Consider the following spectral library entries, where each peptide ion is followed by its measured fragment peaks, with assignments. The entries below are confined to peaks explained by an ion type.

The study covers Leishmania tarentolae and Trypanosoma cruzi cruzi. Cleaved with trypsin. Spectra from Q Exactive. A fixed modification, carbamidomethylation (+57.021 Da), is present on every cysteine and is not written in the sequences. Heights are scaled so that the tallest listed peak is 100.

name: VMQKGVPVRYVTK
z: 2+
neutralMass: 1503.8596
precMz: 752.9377
mzs: [129.10, 130.09, 147.11, 203.12, 231.12, 248.16, 359.17, 544.29, 615.37, 628.87, 629.37, 643.35, 703.40, 862.52, 1018.61, 1146.70, 1147.70]
intensities: [28, 11, 19, 32, 25, 18, 24, 21, 24, 17, 27, 13, 14, 94, 100, 32, 35]
assignment: ["y1-H2O", "y1-NH3", "y1", "a2", "b2", "y2", "b3", "b5", "a6", "y11-H2O++", "b11++", "b6", "y12++", "y7", "y9", "y10", "y10 iso1"]
Reliability: very high